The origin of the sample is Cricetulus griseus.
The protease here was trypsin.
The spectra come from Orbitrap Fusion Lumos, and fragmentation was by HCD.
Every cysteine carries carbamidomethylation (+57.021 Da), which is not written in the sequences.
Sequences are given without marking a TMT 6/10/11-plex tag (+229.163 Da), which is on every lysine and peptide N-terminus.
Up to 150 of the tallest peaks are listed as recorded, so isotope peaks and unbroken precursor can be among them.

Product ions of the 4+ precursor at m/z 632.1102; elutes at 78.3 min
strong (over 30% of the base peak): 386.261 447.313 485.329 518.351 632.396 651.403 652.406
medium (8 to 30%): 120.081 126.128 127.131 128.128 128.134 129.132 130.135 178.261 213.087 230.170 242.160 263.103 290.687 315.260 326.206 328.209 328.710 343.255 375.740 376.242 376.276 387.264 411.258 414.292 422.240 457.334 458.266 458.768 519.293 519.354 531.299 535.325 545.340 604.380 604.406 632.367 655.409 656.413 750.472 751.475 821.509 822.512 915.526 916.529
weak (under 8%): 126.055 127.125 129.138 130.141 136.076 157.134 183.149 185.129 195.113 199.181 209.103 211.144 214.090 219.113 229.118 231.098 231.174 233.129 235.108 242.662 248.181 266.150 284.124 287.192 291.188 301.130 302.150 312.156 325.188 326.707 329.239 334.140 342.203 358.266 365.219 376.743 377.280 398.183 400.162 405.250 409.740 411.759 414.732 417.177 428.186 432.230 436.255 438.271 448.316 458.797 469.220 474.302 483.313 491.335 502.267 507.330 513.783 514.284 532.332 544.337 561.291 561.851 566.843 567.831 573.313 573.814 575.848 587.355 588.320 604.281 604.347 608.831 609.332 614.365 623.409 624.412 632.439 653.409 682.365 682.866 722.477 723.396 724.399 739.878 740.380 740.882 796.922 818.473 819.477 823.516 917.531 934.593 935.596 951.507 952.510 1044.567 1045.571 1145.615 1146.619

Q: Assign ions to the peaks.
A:
y_1 +K 376.276
y_2 +A 447.313
y_3 +A 518.351
y_4 +H 655.409
y_4^2 328.209
y_5 +Y 818.473
y_5^2 409.740
y_6 +P 915.526
y_6^2 458.266
y_7 +E 1044.567
y_8 +T 1145.615
y_8^2 573.313
y_9^2 +A 608.831
y_10^2 +F 682.365
y_11^2 +D 739.878
b_1 +G 287.192
b_2 +V 386.261
b_3 +P 483.313
b_5 +PA 651.403
b_6 +V 750.472
b_7 +A 821.509
b_8 +L 934.593
y_7-H2O^2 513.783
a_2 358.266
a_5 623.409
a_6 722.477
int. AL-CO 157.134
int. AL 185.129
int. PP 195.113
int. HA 209.103
int. TE-H2O 213.087
int. FA 219.113
int. LD 229.118
int. TE 231.098
int. DF-CO 235.108
int. DF 263.103
int. PPA 266.150
int. YH 301.130
int. DFA 334.140
int. LLD 342.203
int. VPPA 365.219
int. PYH 398.183
int. PPAVA 436.255
int. PYHA 469.220
immonium F 120.081
immonium Y 136.076
cleaved tag 230.170
tag reporter 126.128
tag reporter 127.125
tag reporter 127.131
tag reporter 128.128
tag reporter 128.134
tag reporter 129.132
tag reporter 129.138
tag reporter 130.135
tag reporter 130.141
int. TE-H2O+i 214.090
cleaved tag+i 231.174
y_4^2+i 328.710
y_1+i 377.280
b_2+i 387.264
y_2+i 448.316
y_6^2+i 458.768
y_7-H2O^2+i 514.284
y_3+i 519.354
y_8^2+i 573.814
y_9^2+i 609.332
a_5+i 624.412
b_5+i 652.406
b_5+2i 653.409
y_4+i 656.413
y_11^2+i 740.380
y_11^2+2i 740.882
b_6+i 751.475
y_5+i 819.477
b_7+i 822.512
b_7+2i 823.516
y_6+i 916.529
y_6+2i 917.531
b_8+i 935.596
y_7+i 1045.571
y_8+i 1146.619

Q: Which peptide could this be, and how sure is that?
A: GVPPAVALLDFATEPYHAAK, very strong, 99%

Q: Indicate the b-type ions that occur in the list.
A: b1, b2, b3, b5, b6, b7 and b8.